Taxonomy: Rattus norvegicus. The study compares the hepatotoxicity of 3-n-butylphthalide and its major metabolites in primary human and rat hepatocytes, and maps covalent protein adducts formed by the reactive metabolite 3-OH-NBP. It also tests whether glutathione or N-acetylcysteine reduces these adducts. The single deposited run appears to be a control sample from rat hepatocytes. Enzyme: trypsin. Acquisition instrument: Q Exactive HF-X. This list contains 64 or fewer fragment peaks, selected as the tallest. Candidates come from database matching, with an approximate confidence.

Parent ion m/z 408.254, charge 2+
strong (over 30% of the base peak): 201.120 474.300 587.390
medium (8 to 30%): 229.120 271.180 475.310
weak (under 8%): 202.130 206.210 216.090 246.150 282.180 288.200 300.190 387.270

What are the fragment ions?
288.200  y2 +LR
387.270  y3 +V
474.300  y4 +S
587.390  y5 +I
229.120  b2 +DL
271.180  y2-17
201.120  a2
282.180  int ISV-18
300.190  int ISV

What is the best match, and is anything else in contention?
1. DLISVLR (secure)

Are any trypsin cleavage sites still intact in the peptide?
No missed sites.

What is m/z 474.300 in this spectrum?
m/z 474.300 is labelled y4, which refers to the last 4 residues (SVLR), charge 1+.

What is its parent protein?
Probable ATP-dependent RNA helicase DDX5 (Ddx5, A0A8I6G4Y3), residues 457 to 463.

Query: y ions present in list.
y2, y3, y4 and y5.